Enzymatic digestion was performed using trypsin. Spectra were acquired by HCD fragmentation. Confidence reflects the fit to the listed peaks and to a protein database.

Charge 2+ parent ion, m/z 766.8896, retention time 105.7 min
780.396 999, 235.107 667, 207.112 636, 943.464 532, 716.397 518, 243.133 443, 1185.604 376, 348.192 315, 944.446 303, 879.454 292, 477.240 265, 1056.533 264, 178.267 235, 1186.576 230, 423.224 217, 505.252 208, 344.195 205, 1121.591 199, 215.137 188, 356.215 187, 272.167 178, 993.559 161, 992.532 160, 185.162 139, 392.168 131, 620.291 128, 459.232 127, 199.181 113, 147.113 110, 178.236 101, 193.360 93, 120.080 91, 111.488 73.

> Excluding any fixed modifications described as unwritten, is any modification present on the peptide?
Yes: oxidation on M8.

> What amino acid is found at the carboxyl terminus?
K = lysine.

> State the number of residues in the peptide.
It has 12 residues.

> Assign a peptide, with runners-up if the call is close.
SFIELYPM(+15.99)FLEK (98%)

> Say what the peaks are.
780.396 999 [y6], 235.107 667 [b2], 207.112 636 [a2], 943.464 532 [y7], 716.397 518 [y6-CH4SO], 243.133 443 [int. IE], 1185.604 376 [y9], 348.192 315 [b3], 944.446 303 [n/a], 879.454 292 [n/a], 477.240 265 [b4], 1056.533 264 [y8], 178.267 235 [n/a], 1186.576 230 [n/a], 423.224 217 [n/a], 505.252 208 [int. PM(+15.99)FL], 344.195 205 [n/a], 1121.591 199 [y9-CH4SO], 215.137 188 [int. IE-CO], 356.215 187 [n/a], 272.167 178 [n/a], 993.559 161 [n/a], 992.532 160 [n/a], 185.162 139 [n/a], 392.168 131 [n/a], 620.291 128 [n/a], 459.232 127 [b4-H2O], 199.181 113 [n/a], 147.113 110 [y1], 178.236 101 [n/a], 193.360 93 [n/a], 120.080 91 [F immonium], 111.488 73 [n/a].

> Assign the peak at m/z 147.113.
At m/z 147.113 the ion is y1, which denotes the last residue (K), charge 1+.

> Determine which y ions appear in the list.
y1, y6, y7, y8 and y9.

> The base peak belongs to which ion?
m/z 780.396 is due to y6, that is, the last 6 residues (PMFLEK), charge 1+.

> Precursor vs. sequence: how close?
Error +0.9 ppm vs. calculated m/z 766.8889.